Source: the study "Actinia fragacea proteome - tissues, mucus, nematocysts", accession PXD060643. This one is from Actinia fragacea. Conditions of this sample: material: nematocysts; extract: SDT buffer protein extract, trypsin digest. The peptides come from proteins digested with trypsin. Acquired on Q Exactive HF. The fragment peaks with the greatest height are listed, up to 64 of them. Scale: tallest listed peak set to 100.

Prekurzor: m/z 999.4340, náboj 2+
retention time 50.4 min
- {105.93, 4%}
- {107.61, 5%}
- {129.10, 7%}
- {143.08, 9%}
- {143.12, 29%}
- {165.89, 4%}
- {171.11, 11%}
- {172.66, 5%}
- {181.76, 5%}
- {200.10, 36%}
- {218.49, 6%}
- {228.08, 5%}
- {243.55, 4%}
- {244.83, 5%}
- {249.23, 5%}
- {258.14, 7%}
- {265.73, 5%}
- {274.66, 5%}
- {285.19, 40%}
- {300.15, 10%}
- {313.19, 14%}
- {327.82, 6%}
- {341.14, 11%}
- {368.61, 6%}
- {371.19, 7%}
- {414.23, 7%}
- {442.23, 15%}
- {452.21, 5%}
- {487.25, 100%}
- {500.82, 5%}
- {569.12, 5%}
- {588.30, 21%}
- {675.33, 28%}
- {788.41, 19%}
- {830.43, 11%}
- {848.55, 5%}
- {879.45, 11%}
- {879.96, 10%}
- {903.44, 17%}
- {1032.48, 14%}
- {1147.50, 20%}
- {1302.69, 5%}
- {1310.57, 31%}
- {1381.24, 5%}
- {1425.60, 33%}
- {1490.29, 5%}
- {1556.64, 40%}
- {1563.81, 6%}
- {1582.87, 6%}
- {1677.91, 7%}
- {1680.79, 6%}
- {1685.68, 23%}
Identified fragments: 129.10 is y1-H2O, 143.08 is b2, 143.12 is int. GI-CO, 171.11 is int. GI, 200.10 is b3, 258.14 is y2-H2O, 285.19 is a4, 300.15 is int. GIE, 313.19 is b4, 341.14 is int. PNE, 371.19 is int. AGIE, 414.23 is a5, 442.23 is b5, 487.25 is y4, 588.30 is y5, 675.33 is y6, 788.41 is y7, 903.44 is y8, 1032.48 is y9, 1147.50 is y10, 1310.57 is y11, 1425.60 is y12, 1556.64 is y13, 1685.68 is y14
Assignment: AAGIEMDYDEDLSTPNEK
Confidence: 99%
Formula: C83H128N20O35S
Precursor mass error: -1.9 ppm
Backbone bonds with an ion: 13 of 17
Source protein: Aspartate--tRNA ligase, cytoplasmic (LOC116299569, A0A6P8IAA1)
Residues: 431-448
Precursor neutral mass: 1996.853 Da
Stretches of unproven order: P15-K18